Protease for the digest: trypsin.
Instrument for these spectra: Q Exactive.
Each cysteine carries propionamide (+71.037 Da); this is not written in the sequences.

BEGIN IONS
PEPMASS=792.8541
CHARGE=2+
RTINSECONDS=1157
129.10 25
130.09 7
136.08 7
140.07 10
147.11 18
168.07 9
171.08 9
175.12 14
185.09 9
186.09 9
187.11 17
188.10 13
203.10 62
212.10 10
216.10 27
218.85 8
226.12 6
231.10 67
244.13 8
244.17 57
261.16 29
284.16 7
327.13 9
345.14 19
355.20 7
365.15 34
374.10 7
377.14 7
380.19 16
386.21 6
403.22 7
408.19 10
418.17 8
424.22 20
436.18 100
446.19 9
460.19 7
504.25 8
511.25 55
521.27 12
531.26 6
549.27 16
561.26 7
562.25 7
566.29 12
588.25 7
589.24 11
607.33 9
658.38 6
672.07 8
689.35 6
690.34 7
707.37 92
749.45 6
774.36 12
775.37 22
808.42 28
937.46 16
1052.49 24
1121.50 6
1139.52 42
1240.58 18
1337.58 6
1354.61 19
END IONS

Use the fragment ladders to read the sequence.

The precursor is at m/z 792.8541, its charge is 2+, and its neutral mass is 1583.694 Da.

We read the y series from the C-terminus, starting from water plus a proton (19.018):
y1 147.11: +128.09 = K
y2 261.16: +114.05 = N
y3 424.22: +163.06 = Y
y4 511.25: +87.03 = S
y6 707.37: +196.12 = perhaps P + V (order unknown)
y7 808.42: +101.05 = T
y8 937.46: +129.04 = E
y9 1052.49: +115.03 = D
y10 1139.52: +87.03 = S
y11 1240.58: +101.06 = T
y12 1354.61: +114.03 = N
What remains between the final y ion and the whole peptide (MH+)? 230.09 = perhaps E + T, or M + V (order unknown)

The b-ion series, read from the N-terminus, with a start of 1.007 (one proton):
b2 231.10: +230.09 = perhaps E + T, or M + V (order unknown)
b3 345.14: +114.04 = N
b4 446.19: +101.05 = T

So far the sequence reads (230.09 Da)NTSDET(196.12 Da)SYNK, with masses in place of the unread parts.

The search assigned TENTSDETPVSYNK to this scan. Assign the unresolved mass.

The gap of 230.09 is TE, calculated 230.090.
The gap of 196.12 is PV, calculated 196.121.
Calculated mass 1583.695 Da; observed 1583.694 Da.

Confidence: 99%
Ions assigned: {"129.10": "y1-H2O", "130.09": "y1-NH3", "136.08": "imm. Y", "147.11": "y1", "187.11": "VS internal", "188.10": "NT-CO internal", "203.10": "a2", "216.10": "NT internal", "231.10": "b2", "244.13": "y2-NH3", "261.16": "y2", "284.16": "PVS internal", "327.13": "b3-H2O", "345.14": "b3", "365.15": "SYN internal", "424.22": "y3", "446.19": "b4", "511.25": "y4", "561.26": "y10-H2O 2+", "690.34": "y6-NH3", "707.37": "y6", "808.42": "y7", "937.46": "y8", "1052.49": "y9", "1139.52": "y10", "1240.58": "y11", "1337.58": "y12-NH3", "1354.61": "y12"}